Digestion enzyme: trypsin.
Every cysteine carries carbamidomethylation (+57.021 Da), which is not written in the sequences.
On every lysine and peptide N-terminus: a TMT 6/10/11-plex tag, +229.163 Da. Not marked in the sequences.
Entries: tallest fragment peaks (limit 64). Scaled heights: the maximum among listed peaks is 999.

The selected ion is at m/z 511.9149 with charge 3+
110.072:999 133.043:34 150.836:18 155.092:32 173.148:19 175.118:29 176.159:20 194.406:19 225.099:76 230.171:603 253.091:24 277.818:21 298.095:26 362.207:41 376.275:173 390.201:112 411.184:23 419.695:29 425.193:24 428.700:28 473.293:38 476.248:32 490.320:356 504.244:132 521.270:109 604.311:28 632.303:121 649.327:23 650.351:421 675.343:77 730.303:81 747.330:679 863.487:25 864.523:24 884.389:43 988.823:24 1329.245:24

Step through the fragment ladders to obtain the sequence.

The precursor at m/z 511.9149 with charge 3+ has a neutral mass of 1532.723 Da.

Stepping through the y ions from the C-terminus, beginning from water plus a proton (19.018):
y1 376.275: +357.257 = K(+229.16)
y2 490.320: +114.045 = N
y3 650.351: +160.031 = C(+57.02)
Mass difference, last y ion to MH+: 883.38 = a gap that this step does not resolve

b ladder as read from the N-terminus, with a proton (1.007) as the base:
b1 390.201: +389.194 = C(+57.02) with the terminal +229.16
b2 504.244: +114.043 = N
b3 632.303: +128.059 = Q
b4 747.330: +115.027 = D
b5 884.389: +137.059 = H
Delta (MH+ - H2O - last b): 631.33 = a gap that this step does not resolve

CNQDHCNK is the matched peptide, and its calculated mass is 1532.723 Da.

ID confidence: firm, 99%
Interpreted peaks:
376.28 y1
490.32 y2
650.35 y3
390.20 b1
504.24 b2
632.30 b3
747.33 b4
884.39 b5
473.29 y2-NH3
730.30 b4-NH3
362.21 a1
476.25 a2
604.31 a3
225.10 int. DH-CO
253.09 int. DH
298.10 int. HC
110.07 immonium H
133.04 immonium C(cam)
230.17 cleaved tag